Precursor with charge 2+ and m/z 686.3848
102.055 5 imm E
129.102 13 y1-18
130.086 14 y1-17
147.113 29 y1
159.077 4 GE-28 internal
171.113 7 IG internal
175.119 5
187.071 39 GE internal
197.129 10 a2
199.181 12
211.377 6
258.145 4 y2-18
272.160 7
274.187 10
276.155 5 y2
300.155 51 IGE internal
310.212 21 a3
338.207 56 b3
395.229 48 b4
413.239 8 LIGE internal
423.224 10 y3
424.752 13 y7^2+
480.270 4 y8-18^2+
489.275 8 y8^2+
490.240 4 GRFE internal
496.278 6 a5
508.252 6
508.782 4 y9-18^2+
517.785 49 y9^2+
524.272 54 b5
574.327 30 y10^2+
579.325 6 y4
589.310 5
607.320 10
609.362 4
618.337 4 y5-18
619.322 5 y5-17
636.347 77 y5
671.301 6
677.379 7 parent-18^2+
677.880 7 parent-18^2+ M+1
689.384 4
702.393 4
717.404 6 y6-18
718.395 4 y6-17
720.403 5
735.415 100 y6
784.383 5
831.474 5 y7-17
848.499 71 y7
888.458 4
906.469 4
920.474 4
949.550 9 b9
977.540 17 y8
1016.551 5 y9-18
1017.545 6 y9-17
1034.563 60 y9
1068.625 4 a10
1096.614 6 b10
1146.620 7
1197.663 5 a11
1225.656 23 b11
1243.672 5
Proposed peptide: [Gln->pyro-Glu]-QLIGEIVGRFEK
Confidence: confident
Modified residues: cyclisation to pyroglutamate on the N-terminus | Formula: C63H102N16O18 | Theoretical neutral mass: 1370.7558 Da | Error: -0.5 ppm | Explained intensity: 89% | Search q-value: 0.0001 | From protein: Nucleoside diphosphate kinase (ndk, P74494) | Residues: 16-27

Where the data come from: The biological source of the sample is Synechocystis sp. PCC 6803 substr. GT-I. Recorded for this sample: strain: PCC 6803 substrain GT-I; material: cells; medium: BG-11; setting: turbidostat photobioreactor, artificial day-night light regime, 7% CO2. Peptides were produced with trypsin as the protease. Acquisition details: instrument Q Exactive HF, fragmentation HCD.